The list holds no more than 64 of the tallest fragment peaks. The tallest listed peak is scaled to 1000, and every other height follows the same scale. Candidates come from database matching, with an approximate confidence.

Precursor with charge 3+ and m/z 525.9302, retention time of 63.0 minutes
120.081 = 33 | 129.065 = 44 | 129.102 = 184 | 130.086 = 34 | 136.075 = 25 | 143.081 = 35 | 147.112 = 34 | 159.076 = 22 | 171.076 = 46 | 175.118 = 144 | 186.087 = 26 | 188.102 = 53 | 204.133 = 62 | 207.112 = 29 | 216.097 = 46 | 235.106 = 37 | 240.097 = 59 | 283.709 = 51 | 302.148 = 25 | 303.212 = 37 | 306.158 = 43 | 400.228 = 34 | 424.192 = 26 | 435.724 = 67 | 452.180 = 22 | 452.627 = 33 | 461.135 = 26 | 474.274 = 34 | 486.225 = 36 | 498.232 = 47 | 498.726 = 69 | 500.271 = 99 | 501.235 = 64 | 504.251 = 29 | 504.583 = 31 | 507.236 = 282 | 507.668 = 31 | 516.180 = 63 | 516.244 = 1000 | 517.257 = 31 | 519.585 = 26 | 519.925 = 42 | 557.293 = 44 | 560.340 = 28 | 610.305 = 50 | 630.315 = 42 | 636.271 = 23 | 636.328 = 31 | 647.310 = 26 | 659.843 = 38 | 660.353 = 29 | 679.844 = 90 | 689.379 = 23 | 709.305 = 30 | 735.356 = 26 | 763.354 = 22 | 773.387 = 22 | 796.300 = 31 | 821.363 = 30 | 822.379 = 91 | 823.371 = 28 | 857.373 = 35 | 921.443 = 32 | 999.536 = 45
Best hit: RKPIVDAC(cam)ETC(cam)AR (confidence 0.90)
Modifications: carbamidomethylation on C8 and carbamidomethylation on C11; Error: +1.9 ppm; Intensity explained: 13%; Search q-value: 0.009; Order taken from the database: R1-A7, T10-A12
Fragment annotation:
| m/z | ion |
|---|---|
| 175.118 | y1 |
| 507.236 | y4 |
| 636.271 | y5 |
| 796.300 | y6 |
| 519.925 | precursor-H2O+++ |

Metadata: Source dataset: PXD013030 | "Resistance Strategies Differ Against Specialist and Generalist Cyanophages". Sample conditions: organism: Synechococcus; treatment: cyanophage infection. Digestion was done with trypsin. Precursors were fragmented using HCD; instrument: Q Exactive.